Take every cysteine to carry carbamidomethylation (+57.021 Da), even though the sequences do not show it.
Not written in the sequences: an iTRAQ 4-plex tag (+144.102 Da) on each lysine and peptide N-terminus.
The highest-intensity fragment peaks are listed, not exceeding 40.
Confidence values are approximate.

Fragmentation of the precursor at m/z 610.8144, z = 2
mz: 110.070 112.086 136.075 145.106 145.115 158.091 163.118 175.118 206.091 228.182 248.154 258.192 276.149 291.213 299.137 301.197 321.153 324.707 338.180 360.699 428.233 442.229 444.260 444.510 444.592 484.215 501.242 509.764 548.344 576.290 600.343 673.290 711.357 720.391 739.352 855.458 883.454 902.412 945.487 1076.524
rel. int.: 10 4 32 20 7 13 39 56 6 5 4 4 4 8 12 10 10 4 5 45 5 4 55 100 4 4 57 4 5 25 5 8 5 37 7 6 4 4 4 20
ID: MKGDYYR, 0.90
Monoisotopic mass: 1219.6263 Da; Backbone bonds with an ion: 5 of 6; Observed mass: 1219.614 Da
Peak identities: 175.118 [y1 +R], 338.180 [y2 +Y], 501.242 [y3 +Y], 673.290 [y5 +GD], 945.487 [y6 +K], 276.149 [b1 +M], 548.344 [b2 +K], 720.391 [b4 +GD], 360.699 [b4(2+)], 883.454 [b5 +Y], 442.229 [b5(2+)], 158.091 [y1-NH3], 321.153 [y2-NH3], 484.215 [y3-NH3], 248.154 [a1], 855.458 [a5], 112.086 [immonium R-NH3], 136.075 [immonium Y]

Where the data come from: This sample is of Homo sapiens origin. iTRAQ 4-plex labelled peptides from HCT116 clones, SCX fractionation, reversed-phase LC-MS/MS on LTQ Orbitrap Velos with HCD (and CID) fragmentation. Sample conditions: strain: HCT116; material: cells; health: colorectal cancer; itraq mix: metastatic clone (116, 117) vs non-metastatic parent clone (114, 115). Protease for the digest: trypsin. MS used: LTQ Orbitrap Velos.